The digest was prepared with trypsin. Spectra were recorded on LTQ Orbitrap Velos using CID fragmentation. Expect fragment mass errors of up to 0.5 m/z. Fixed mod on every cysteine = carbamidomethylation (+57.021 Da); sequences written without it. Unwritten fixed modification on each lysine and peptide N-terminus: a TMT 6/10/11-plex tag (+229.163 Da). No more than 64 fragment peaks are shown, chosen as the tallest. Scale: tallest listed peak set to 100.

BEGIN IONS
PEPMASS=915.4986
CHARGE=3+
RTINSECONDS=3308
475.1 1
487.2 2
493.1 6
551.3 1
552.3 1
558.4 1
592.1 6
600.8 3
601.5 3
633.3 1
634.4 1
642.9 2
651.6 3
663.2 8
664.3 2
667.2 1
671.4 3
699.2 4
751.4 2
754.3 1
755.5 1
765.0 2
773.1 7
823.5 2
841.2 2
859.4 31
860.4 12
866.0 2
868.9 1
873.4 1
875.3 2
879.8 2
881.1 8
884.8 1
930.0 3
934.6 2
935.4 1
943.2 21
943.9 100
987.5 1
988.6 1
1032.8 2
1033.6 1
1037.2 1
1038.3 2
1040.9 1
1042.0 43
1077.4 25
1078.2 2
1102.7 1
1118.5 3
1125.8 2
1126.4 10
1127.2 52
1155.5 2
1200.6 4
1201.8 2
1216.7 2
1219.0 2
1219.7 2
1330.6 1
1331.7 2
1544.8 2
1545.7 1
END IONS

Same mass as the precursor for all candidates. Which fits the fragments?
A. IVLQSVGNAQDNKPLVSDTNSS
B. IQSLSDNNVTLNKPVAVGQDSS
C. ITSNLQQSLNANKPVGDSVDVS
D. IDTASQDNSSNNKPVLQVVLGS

Answer: B
Ion matches (b and y): 4 for A, 21 for B, 3 for C and 1 for D.

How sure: very high, 99%
Matched peaks:
* 493.1 = y5
* 592.1 = y6
* 600.8 = b9 2+
* 663.2 = y7
* 664.3 = y7 M+1
* 671.4 = b4
* 765.0 = b12 2+
* 773.1 = y13 2+
* 859.4 = y9
* 860.4 = y9 M+1
* 943.9 = b13 2+
* 1042.0 = b15 2+
* 1077.4 = b16 2+
* 1126.4 = b17 2+
* 1200.6 = b9
* 1201.8 = b9 M+1
* 1216.7 = y10
* 1219.7 = b19 2+
* 1544.8 = y13
* 1545.7 = y13 M+1